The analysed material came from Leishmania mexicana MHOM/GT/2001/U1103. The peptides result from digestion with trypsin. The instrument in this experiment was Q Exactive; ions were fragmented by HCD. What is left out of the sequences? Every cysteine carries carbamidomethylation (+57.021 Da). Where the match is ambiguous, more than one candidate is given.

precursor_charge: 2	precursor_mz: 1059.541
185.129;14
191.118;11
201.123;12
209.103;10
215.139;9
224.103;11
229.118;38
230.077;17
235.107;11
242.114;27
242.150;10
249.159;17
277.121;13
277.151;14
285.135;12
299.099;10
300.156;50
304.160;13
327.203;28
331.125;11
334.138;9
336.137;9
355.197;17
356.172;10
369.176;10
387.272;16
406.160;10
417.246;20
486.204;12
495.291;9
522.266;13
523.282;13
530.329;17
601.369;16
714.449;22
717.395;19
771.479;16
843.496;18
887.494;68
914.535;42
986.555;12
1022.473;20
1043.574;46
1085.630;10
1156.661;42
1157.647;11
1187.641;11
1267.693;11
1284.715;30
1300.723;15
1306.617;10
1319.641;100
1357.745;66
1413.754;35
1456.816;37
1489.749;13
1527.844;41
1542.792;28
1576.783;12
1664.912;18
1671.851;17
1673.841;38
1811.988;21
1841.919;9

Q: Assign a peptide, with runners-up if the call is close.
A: IDAFEEEQLEAELALLER
Confidence: 90%

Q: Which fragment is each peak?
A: 304.160 y2+, 417.246 y3+, 530.329 y4+, 601.369 y5+, 714.449 y6+, 843.496 y7+, 914.535 y8+, 1043.574 y9+, 1156.661 y10+, 1284.715 y11+, 1413.754 y12+, 1542.792 y13+, 1671.851 y14+, 229.118 b2+, 300.156 b3+, 1267.693 y11-NH3+, 201.123 a2+, 334.138 int(DAF), 406.160 int(FEE)

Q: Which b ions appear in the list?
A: b2 and b3.

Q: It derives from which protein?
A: Uncharacterized protein (LMXM_36_4260, E9ATL0), residues 219 to 236.